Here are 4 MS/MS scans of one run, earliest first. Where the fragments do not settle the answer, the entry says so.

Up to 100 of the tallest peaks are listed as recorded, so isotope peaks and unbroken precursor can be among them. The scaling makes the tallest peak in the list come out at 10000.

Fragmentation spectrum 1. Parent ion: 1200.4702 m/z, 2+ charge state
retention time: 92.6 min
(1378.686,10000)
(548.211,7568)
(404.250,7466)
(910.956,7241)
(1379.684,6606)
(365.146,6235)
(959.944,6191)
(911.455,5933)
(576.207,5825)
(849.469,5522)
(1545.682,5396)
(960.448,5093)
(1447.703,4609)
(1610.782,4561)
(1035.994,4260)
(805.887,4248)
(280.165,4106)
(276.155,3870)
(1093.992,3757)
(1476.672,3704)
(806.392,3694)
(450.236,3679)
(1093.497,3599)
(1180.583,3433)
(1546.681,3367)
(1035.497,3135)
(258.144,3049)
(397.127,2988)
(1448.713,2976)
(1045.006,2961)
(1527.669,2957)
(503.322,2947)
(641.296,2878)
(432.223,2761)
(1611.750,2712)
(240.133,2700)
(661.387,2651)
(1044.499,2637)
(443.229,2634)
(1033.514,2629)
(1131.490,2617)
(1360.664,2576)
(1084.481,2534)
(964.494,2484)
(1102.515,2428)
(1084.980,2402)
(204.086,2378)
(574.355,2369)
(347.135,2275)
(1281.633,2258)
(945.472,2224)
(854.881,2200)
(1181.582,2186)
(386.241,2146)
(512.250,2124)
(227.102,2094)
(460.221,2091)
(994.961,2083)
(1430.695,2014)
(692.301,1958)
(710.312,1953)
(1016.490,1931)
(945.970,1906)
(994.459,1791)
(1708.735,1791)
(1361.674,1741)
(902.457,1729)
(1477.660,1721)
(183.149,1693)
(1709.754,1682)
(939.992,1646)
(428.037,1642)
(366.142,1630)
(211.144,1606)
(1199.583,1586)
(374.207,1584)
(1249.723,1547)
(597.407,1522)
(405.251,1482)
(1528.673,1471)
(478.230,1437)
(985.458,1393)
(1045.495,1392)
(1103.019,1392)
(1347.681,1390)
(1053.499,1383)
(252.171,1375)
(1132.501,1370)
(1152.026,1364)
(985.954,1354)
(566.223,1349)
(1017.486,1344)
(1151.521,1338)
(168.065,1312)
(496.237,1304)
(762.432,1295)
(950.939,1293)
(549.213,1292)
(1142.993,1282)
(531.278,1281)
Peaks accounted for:
y2: 276.155
y3: 404.250
y4: 503.322
y5: 574.355
y6: 661.387
y7: 762.432
y8: 849.469
y9: 964.494
y10: 1131.490
y13: 1476.672
y2-H2O: 258.144
y3-H2O: 386.241
y10-H3PO4: 1033.514
y11-H3PO4: 1180.583
y12-H3PO4: 1281.633
y13-H3PO4: 1378.686
y14-H3PO4: 1545.682
y15-H3PO4: 1708.735
y15-H3PO4++: 854.881
y17-H3PO4++: 959.944
b5-H3PO4: 496.237
b5-H2O: 576.207
internal PLY: 374.207
y3 isotope: 405.251
y17-H3PO4++ isotope: 960.448
y10 isotope: 1132.501
y11-H3PO4 isotope: 1181.582
y13-H3PO4 isotope: 1379.684
y14-H3PO4 isotope: 1546.681
ID: ESS(ph)PLYS(ph)PTFS(ph)DSTSAVKEK (0.75) / ES(ph)SPLYS(ph)PTFS(ph)DSTSAVKEK (0.25)

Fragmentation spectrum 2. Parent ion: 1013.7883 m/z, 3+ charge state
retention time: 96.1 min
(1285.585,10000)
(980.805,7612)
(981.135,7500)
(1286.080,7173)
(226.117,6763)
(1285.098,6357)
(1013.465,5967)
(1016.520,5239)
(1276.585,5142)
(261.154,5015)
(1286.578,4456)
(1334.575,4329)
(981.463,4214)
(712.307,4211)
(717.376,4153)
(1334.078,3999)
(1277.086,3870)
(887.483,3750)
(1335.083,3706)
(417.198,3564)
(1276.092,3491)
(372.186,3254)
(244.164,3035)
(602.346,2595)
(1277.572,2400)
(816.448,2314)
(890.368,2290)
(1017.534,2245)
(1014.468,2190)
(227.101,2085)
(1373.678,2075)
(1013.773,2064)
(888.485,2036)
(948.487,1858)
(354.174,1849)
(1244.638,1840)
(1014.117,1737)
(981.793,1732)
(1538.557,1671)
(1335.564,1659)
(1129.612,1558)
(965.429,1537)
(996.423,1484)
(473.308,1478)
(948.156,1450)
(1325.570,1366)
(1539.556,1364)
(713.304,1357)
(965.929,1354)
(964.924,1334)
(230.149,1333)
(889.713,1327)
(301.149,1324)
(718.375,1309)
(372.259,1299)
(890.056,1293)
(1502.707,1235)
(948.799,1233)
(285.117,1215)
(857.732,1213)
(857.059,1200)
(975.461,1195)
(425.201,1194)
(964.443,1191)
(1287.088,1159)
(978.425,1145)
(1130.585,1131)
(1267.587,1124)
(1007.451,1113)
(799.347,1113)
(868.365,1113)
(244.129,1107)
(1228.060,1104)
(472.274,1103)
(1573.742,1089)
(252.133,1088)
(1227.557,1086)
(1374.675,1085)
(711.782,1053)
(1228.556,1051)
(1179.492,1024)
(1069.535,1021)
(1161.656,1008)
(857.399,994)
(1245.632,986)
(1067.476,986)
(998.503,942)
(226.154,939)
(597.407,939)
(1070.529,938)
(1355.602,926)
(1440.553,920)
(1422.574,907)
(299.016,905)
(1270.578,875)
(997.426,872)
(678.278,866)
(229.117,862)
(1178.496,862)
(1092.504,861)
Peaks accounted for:
y2: 244.164
y3: 372.259
y4: 473.308
y5: 602.346
y6: 717.376
y7: 816.448
y8: 887.483
y9: 1016.520
y10: 1129.612
y11: 1244.638
y12: 1373.678
y13: 1502.707
y14: 1573.742
y17++: 978.425
y24++: 1334.078
b3: 244.129
b4: 372.186
y2-H2O: 226.154
y9-H2O: 998.503
y24-H3PO4++: 1285.098
y24-NH3++: 1325.570
b3-H2O: 226.117
b4-H2O: 354.174
precursor-H3PO4+++: 980.805
precursor-H2O+++: 1007.451
internal N(deam)I: 229.117
internal TK: 230.149
internal TAQ: 301.149
internal PPTE: 425.201
y6 isotope: 718.375
y8 isotope: 888.485
precursor-H3PO4+++ isotope: 981.135
precursor-H3PO4+++ 2nd isotope: 981.463
precursor-H3PO4+++ 3rd isotope: 981.793
y11 isotope: 1245.632
y24++ isotope: 1334.575
y24++ 2nd isotope: 1335.083
y12 isotope: 1374.675
ID: ATAQPPTETGESS(ph)QAEEN(deam)IEAVDETKPK with an M+1 precursor (0.90)

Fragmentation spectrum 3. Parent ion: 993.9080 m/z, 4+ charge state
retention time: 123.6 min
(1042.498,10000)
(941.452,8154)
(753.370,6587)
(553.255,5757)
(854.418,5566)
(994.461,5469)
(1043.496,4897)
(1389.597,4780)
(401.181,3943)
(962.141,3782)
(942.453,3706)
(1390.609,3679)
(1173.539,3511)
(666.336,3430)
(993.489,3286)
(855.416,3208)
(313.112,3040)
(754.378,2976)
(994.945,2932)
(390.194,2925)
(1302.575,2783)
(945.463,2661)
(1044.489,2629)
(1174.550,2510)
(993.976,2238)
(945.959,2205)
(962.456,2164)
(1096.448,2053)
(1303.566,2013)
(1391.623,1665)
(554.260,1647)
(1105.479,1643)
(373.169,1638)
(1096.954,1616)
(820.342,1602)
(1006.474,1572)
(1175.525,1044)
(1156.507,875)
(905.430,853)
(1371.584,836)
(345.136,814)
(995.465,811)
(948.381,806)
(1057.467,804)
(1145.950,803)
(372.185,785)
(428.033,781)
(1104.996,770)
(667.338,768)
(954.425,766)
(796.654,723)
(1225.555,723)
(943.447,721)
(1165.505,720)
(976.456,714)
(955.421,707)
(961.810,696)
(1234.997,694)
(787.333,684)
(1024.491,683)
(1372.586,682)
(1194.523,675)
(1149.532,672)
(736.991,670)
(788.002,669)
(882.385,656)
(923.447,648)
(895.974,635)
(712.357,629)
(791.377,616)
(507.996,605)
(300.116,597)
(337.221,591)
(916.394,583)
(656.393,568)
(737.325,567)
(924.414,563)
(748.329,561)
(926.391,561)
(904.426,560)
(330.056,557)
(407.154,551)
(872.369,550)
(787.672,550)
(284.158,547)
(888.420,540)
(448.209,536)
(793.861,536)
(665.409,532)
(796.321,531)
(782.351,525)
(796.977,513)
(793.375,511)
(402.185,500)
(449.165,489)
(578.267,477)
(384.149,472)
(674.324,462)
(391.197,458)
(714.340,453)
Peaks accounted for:
y3: 390.194
y4: 553.255
y5: 666.336
y6: 753.370
y7: 854.418
y8: 941.452
y9: 1042.498
y10: 1173.539
y11: 1302.575
y12: 1389.597
y14++: 793.375
y16++: 926.391
y19++: 1096.448
b4: 345.136
y3-H2O: 372.185
y3-NH3: 373.169
y8-H2O: 923.447
y8-NH3: 924.414
y9-H2O: 1024.491
y10-NH3: 1156.507
y10-H2O++: 578.267
y12-H2O: 1371.584
b17-H3PO4++: 948.381
internal PVS: 284.158
internal YQD: 407.154
internal SEMT: 449.165
y3 isotope: 391.197
y4 isotope: 554.260
y5 isotope: 667.338
y6 isotope: 754.378
y7 isotope: 855.416
y8 isotope: 942.453
y9 isotope: 1043.496
y19++ isotope: 1096.954
y10 isotope: 1174.550
y12-H2O isotope: 1372.586
y12 isotope: 1390.609
y12 2nd isotope: 1391.623
ID: GAESPFEEKS(ph)EKQSS(ph)PDQVS(ph)PVSEMTSTSLYQDK (0.35) / GAESPFEEKSEKQS(ph)S(ph)PDQVS(ph)PVSEMTSTSLYQDK (0.30) / GAESPFEEKS(ph)EKQS(ph)SPDQVS(ph)PVSEMTSTSLYQDK (0.10) / GAES(ph)PFEEKSEKQS(ph)SPDQVS(ph)PVSEMTSTSLYQDK (0.05)

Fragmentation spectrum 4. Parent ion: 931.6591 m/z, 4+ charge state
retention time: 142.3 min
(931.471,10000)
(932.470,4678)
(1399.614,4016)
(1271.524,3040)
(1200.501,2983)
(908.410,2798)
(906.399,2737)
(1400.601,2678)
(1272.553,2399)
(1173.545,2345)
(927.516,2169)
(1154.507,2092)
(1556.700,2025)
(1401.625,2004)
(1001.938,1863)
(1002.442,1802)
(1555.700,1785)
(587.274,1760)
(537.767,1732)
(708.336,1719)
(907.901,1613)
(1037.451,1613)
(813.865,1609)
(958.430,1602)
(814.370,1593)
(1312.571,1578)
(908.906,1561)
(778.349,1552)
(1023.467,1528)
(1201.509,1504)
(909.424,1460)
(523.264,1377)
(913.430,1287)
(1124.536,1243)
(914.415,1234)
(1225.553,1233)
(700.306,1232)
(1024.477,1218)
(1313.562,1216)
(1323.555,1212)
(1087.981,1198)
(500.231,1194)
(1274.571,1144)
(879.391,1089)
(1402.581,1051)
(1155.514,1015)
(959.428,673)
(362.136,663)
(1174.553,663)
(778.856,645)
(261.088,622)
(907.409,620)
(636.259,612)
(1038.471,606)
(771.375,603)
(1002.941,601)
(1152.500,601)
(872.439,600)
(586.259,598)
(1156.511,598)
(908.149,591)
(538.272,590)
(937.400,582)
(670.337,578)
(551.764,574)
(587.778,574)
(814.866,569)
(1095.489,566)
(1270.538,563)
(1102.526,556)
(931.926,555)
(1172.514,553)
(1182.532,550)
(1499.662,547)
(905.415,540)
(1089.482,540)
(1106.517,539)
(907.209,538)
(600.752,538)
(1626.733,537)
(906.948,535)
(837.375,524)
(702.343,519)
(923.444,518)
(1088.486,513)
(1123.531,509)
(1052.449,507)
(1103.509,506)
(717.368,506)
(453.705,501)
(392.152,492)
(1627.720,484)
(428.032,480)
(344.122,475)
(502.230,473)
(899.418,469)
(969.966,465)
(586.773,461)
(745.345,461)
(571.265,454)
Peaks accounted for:
y5: 523.264
y6: 670.337
y7: 771.375
y9: 1023.467
y10: 1154.507
y11: 1225.553
y12: 1312.571
y13: 1399.614
y13++: 700.306
y14+++: 500.231
y15: 1555.700
y15++: 778.349
y16: 1626.733
y16++: 813.865
y17++: 879.391
y18++: 907.901
y19++: 958.430
y20++: 1001.938
y21++: 1037.451
y22++: 1087.981
y23++: 1152.500
b8-H2O: 708.336
b9-NH3: 837.375
b12-NH3: 1200.501
b12-NH3++: 600.752
b13-H2O: 1270.538
b13-NH3: 1271.524
b13-NH3++: 636.259
b14-NH3: 1402.581
internal ME: 261.088
internal MET: 362.136
y15++ isotope: 778.856
y16++ isotope: 814.370
y16++ 2nd isotope: 814.866
y18++ isotope: 908.410
y18++ 2nd isotope: 908.906
y20++ isotope: 1002.442
y20++ 2nd isotope: 1002.941
y9 isotope: 1024.477
y22++ isotope: 1088.486
y10 isotope: 1155.514
y10 2nd isotope: 1156.511
b12-NH3 isotope: 1201.509
y15 isotope: 1556.700
ID: EPGSGAARQS(ph)PVAMETASTGMAGVSSAMDHTFSTTSK with an M+1 precursor (0.65) / EPGS(ph)GAARQ(deam)SPVAMETASTGMAGVSSAMDHTFSTTSK (0.30)
From protein: Reticulon (RTN1, I2CY00); Protein positions: 62-98

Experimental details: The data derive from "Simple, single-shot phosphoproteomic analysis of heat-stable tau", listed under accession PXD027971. Species listed for the study: Macaca mulatta and Rattus norvegicus. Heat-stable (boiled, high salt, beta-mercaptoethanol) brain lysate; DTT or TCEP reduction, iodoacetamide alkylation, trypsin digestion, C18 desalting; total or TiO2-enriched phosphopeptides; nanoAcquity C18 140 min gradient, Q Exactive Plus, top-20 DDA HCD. The sample: material: dorsolateral prefrontal cortex; time: 25.3 years of age; age group: aged; extract: heat-stable fraction, TiO2 phosphopeptide enrichment. Enzymatic digestion was performed using trypsin.